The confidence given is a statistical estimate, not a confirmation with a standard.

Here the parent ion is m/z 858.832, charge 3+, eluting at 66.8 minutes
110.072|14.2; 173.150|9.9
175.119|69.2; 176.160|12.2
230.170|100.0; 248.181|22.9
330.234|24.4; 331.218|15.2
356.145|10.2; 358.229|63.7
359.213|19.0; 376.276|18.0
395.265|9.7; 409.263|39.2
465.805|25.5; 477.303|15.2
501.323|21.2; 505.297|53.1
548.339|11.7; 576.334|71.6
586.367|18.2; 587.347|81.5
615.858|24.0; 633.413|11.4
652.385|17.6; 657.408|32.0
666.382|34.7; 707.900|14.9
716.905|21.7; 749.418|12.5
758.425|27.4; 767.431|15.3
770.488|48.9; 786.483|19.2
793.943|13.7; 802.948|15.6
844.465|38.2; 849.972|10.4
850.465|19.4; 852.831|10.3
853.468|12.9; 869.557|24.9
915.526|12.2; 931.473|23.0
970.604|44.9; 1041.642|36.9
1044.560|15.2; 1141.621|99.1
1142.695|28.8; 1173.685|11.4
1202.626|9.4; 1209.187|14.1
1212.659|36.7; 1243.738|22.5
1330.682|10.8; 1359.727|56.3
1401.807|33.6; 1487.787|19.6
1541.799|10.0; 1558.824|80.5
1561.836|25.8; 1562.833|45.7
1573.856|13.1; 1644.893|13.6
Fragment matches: 175.119 -> y1 +R, 586.367 -> y5, 657.408 -> y6 +A, 770.488 -> y7 +L, 869.557 -> y8 +V, 970.604 -> y9 +T, 1041.642 -> y10 +A, 1142.695 -> y11 +T, 1243.738 -> y12 +T, 1401.807 -> y14 +GT, 1573.856 -> y16 +GD, 1644.893 -> y17 +A, 331.218 -> b1 +[+229.1629]-T, 409.263 -> b3^2+ +K[+229.1629]E, 465.805 -> b4^2+ +I, 501.323 -> b5^2+ +A, 1173.685 -> b7 +GD, 587.347 -> b7^2+, 615.858 -> b8^2+ +G, 666.382 -> b9^2+ +T, 716.905 -> b10^2+ +T, 767.431 -> b11^2+ +T, 802.948 -> b12^2+ +A, 853.468 -> b13^2+ +T, 707.900 -> b10-H2O^2+, 758.425 -> b11-H2O^2+, 793.943 -> b12-H2O^2+, 844.465 -> b13-H2O^2+, 852.831 -> precursor-H2O^3+, 230.170 -> intact tag
Hits:
* [+229.1629]-TK[+229.1629]EIAGDGTTTATVLAQAIVR - 99%
PTMs: a TMT 6/10/11-plex tag on the N-terminus and a TMT 6/10/11-plex tag on K2
Molecular formula: C106[13C]8H198N28[15N]2O36
Theoretical neutral mass: 2573.4794 Da
Intensity explained: 50%
Bonds covered: 15 of 20
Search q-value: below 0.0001
Source protein: Chaperonin GroEL 2 (groEL2, Q5N3T6)
Position in protein: 80-100
Organism: Synechococcus sp.
Neutral mass: 2573.474 Da

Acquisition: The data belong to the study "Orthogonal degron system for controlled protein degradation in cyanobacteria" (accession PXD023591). Source organism: Synechococcus elongatus PCC 7942 = FACHB-805. Sample conditions: strain: PCC 7942; method: TMT labelling, nanoLC-MS/MS Q Exactive HF-X, HCD DDA; mixed conditions: uninduced, 2 h induced, 4 h induced degron system (3 replicates each). Peptides were generated by digestion with trypsin.